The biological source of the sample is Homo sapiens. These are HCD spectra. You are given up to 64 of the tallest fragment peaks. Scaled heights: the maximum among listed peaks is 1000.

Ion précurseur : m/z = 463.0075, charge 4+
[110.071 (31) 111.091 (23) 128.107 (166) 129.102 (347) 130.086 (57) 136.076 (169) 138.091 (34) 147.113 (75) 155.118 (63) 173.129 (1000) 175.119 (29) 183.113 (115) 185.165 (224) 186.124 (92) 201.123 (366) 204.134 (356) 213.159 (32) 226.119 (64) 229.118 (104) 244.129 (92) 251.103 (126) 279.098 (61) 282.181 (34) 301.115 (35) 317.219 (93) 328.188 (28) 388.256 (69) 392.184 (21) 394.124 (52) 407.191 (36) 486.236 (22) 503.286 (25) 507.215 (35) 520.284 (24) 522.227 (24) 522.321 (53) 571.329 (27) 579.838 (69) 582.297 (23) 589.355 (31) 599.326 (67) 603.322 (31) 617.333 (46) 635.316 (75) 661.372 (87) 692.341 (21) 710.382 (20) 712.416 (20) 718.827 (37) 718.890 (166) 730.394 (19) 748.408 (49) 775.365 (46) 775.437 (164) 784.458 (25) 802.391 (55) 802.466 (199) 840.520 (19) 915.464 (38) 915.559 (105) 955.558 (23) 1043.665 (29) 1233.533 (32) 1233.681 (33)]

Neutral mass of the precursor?
1848.001 Da, obtained as 4 × (m/z − 1.00728).

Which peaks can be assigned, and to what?
a(2) = 173.129, b(2) = 201.123, y(2) = 204.134, y(1)-H2O = 129.102, VL-CO internal = 185.165, Imm-Y = 136.076, DY-CO internal = 251.103, b(2)-H2O = 183.113, LD internal = 229.118, y(3) = 317.219, DK internal = 244.129, y(2)-H2O = 186.124, y(12)²⁺ = 661.372, y(1) = 147.113, y(11)²⁺ = 579.838, y(4) = 388.256, y(6)-H2O = 599.326, DY internal = 279.098, y(1)-NH3 = 130.086, y(10)²⁺ = 522.321, DYD internal = 394.124, y(6) = 617.333, NDA internal = 301.115, b(3)-H2O = 282.181, VL internal = 213.159, VLD internal = 328.188, y(5) = 503.286, LDY internal = 392.184

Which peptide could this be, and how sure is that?
VTVLDYDKIGKNDAIGK
Confidence: secure

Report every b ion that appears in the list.
b2.